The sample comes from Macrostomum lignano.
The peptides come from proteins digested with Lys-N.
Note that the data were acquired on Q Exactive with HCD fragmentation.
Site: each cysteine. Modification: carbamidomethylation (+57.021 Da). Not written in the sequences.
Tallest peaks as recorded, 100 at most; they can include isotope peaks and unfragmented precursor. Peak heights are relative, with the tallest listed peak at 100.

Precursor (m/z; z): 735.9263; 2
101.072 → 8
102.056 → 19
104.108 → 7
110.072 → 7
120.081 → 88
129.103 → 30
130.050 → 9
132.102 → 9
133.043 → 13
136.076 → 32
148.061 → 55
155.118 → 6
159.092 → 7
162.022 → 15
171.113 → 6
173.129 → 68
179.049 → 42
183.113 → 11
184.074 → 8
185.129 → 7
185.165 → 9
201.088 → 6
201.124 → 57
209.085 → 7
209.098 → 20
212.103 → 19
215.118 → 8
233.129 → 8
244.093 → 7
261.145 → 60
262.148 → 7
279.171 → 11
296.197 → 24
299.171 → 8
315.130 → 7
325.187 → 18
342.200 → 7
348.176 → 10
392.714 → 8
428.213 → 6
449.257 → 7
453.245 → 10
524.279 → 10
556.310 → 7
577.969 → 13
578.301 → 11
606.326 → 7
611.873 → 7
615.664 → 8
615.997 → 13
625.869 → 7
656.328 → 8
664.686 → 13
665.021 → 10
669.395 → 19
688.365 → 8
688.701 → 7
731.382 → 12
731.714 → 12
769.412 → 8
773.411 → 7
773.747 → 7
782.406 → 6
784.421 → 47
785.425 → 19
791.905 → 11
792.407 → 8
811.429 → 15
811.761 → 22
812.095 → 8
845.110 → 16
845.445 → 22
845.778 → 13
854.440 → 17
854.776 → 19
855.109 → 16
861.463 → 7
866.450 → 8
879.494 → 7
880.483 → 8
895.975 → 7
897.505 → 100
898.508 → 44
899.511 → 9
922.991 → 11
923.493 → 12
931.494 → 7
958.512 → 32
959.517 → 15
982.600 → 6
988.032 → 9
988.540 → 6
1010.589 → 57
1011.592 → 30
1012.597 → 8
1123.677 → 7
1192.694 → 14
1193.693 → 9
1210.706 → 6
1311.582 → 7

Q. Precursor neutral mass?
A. 1469.838 Da, obtained as 2 × (m/z − 1.00728).

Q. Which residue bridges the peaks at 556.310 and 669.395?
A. The gap amounts to 113.085; the matching residue is leucine or isoleucine (L/I) at residue mass 113.084.

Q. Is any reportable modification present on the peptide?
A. The answer is no.

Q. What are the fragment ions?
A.
148.06 y1 +E
261.15 y2 +L
348.18 y3 +S
556.31 b5
669.40 b6 +L
784.42 b7 +D
392.71 b7²⁺
897.51 b8 +L
449.26 b8²⁺
1010.59 b9 +I
1123.68 b10 +L
1210.71 b11 +S
130.05 y1-H2O
879.49 b8-H2O
880.48 b8-NH3
1192.69 b11-H2O
982.60 a9
315.13 int(NEA)
342.20 int(LDL)
428.21 int(LNEA)
102.06 imm(E)
262.15 y2 iso1
785.43 b7 iso1
898.51 b8 iso1
899.51 b8 iso2
1011.59 b9 iso1
1012.60 b9 iso2
1193.69 b11-H2O iso1

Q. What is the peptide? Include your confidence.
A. KLNEALDLILSLE
Reliability: 0.99

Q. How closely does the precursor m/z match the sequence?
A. That is an error of +2.7 ppm, since the calculated m/z is 735.9243.

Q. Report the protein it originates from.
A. PCI domain-containing protein (BOX15_Mlig025913g1, A0A267H7K1), residues 31 to 43; the same sequence is also encoded elsewhere (other genes: 2).

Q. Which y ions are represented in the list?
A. y1, y2 and y3.